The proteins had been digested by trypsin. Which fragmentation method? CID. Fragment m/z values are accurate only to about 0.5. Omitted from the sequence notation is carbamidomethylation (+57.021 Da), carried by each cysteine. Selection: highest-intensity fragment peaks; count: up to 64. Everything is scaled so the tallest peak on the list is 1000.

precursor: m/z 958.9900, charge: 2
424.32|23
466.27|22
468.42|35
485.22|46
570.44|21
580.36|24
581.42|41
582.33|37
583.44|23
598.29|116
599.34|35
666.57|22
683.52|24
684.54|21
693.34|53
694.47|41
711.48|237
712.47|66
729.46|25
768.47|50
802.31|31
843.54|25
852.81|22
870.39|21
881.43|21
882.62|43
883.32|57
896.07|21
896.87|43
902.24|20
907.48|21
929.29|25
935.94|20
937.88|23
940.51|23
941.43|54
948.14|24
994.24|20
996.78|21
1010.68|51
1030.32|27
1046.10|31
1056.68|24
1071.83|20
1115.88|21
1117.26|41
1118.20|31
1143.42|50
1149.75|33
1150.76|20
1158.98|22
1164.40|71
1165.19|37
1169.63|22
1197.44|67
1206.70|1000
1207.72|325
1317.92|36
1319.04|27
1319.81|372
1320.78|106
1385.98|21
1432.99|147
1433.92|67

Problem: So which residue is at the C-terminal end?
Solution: Arginine (R).

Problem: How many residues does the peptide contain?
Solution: Its length is 17 residues.

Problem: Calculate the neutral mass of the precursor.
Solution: With 1.00728 as the proton mass, (m/z − 1.00728) × 2 = 1915.965 Da.

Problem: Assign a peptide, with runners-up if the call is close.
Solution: DQAGLIIPVEISVYEDR
Posterior probability: 99%

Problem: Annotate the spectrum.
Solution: 468.42 is b5-NH3; 570.44 is a6; 580.36 is b6-H2O; 581.42 is b6-NH3; 582.33 is y4; 598.29 is b6; 599.34 is b6 M+1; 683.52 is a7; 711.48 is b7; 712.47 is b7 M+1; 768.47 is y6; 881.43 is y7; 1010.68 is y8; 1149.75 is b11; 1150.76 is b11 M+1; 1206.70 is y10; 1207.72 is y10 M+1; 1317.92 is b13-H2O; 1319.04 is b13-H2O M+1; 1319.81 is y11; 1320.78 is y11 M+1; 1432.99 is y12; 1433.92 is y12 M+1

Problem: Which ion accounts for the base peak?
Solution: m/z 1206.70 corresponds to y10, i.e. the last 10 residues (PVEISVYEDR), charge 1+.